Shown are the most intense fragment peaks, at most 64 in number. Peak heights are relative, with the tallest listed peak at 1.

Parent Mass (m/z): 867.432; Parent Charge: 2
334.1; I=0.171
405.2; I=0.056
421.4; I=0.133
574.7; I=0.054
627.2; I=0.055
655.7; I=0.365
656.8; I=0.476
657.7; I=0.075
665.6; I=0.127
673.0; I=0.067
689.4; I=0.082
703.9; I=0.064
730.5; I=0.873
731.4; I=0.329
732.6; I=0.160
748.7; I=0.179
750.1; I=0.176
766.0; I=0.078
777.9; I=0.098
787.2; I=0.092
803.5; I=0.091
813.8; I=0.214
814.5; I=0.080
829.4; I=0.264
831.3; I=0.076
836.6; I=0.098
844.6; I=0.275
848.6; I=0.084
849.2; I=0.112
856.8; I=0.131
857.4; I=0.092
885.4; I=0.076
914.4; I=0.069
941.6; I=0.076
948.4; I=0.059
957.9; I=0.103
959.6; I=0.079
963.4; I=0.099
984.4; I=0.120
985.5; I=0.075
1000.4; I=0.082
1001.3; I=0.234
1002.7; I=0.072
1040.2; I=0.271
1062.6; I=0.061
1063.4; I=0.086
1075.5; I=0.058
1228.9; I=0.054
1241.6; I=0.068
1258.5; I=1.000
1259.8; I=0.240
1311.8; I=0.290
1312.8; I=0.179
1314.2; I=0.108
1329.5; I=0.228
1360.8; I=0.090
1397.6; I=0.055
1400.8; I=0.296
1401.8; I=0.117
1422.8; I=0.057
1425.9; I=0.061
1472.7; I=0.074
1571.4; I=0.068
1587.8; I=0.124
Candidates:
1. [Carbamidomethyl]-LYAAPVDGSDWQQVK: 70%
Precursor neutral mass: 1732.849 Da
Fragment assignments:
334.1; I=0.171 [b2]
405.2; I=0.056 [b3]
421.4; I=0.133 [unknown]
574.7; I=0.054 [unknown]
627.2; I=0.055 [unknown]
655.7; I=0.365 [unknown]
656.8; I=0.476 [unknown]
657.7; I=0.075 [unknown]
665.6; I=0.127 [y12²⁺]
673.0; I=0.067 [unknown]
689.4; I=0.082 [unknown]
703.9; I=0.064 [unknown]
730.5; I=0.873 [unknown]
731.4; I=0.329 [unknown]
732.6; I=0.160 [unknown]
748.7; I=0.179 [unknown]
750.1; I=0.176 [unknown]
766.0; I=0.078 [unknown]
777.9; I=0.098 [unknown]
787.2; I=0.092 [b7]
803.5; I=0.091 [y6]
813.8; I=0.214 [unknown]
814.5; I=0.080 [unknown]
829.4; I=0.264 [unknown]
831.3; I=0.076 [unknown]
836.6; I=0.098 [unknown]
844.6; I=0.275 [b8]
848.6; I=0.084 [unknown]
849.2; I=0.112 [unknown]
856.8; I=0.131 [unknown]
857.4; I=0.092 [unknown]
885.4; I=0.076 [unknown]
914.4; I=0.069 [b9-NH3]
941.6; I=0.076 [unknown]
948.4; I=0.059 [unknown]
957.9; I=0.103 [unknown]
959.6; I=0.079 [unknown]
963.4; I=0.099 [unknown]
984.4; I=0.120 [unknown]
985.5; I=0.075 [unknown]
1000.4; I=0.082 [unknown]
1001.3; I=0.234 [unknown]
1002.7; I=0.072 [unknown]
1040.2; I=0.271 [unknown]
1062.6; I=0.061 [y9]
1063.4; I=0.086 [unknown]
1075.5; I=0.058 [unknown]
1228.9; I=0.054 [unknown]
1241.6; I=0.068 [y11-NH3]
1258.5; I=1.000 [y11]
1259.8; I=0.240 [unknown]
1311.8; I=0.290 [unknown]
1312.8; I=0.179 [unknown]
1314.2; I=0.108 [unknown]
1329.5; I=0.228 [y12]
1360.8; I=0.090 [b12]
1397.6; I=0.055 [unknown]
1400.8; I=0.296 [y13]
1401.8; I=0.117 [y13 M+1]
1422.8; I=0.057 [unknown]
1425.9; I=0.061 [unknown]
1472.7; I=0.074 [unknown]
1571.4; I=0.068 [unknown]
1587.8; I=0.124 [b14]

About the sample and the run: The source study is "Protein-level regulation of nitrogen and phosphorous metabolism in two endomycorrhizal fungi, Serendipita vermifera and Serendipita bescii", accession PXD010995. organism=Serendipita vermifera MAFF 305830. Recorded for this sample: method: 2D LC-MS/MS, LTQ Orbitrap. Proteins were proteolysed with trypsin. Fragment tolerance: 0.5 m/z.